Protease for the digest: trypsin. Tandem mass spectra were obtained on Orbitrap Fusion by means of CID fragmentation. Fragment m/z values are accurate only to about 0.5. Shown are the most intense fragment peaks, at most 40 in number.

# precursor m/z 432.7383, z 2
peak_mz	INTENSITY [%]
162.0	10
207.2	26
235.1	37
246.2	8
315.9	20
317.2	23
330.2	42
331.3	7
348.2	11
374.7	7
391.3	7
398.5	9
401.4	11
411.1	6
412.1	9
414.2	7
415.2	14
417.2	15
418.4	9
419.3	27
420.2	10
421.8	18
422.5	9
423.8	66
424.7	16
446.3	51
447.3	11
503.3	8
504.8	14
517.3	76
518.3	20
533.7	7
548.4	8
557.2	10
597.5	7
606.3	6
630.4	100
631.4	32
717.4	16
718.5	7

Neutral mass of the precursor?
A neutral mass of 863.462 Da follows from (m/z − 1.00728) × 2.

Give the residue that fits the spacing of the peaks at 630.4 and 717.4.
A gap of 87.0 fits serine (S), residue mass 87.0.

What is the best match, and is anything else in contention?
FSLAEAAR, probability 0.99

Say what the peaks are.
[(207.2, "a2"), (235.1, "b2"), (246.2, "y2"), (315.9, "y6(2+)"), (317.2, "y3"), (330.2, "b3-H2O"), (348.2, "b3"), (391.3, "a4"), (419.3, "b4"), (420.2, "b4 isotope"), (423.8, "precursor-H2O(2+)"), (446.3, "y4"), (447.3, "y4 isotope"), (517.3, "y5"), (518.3, "y5 isotope"), (548.4, "b5"), (630.4, "y6"), (631.4, "y6 isotope"), (717.4, "y7"), (718.5, "y7 isotope")]

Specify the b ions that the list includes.
b2, b3, b4 and b5.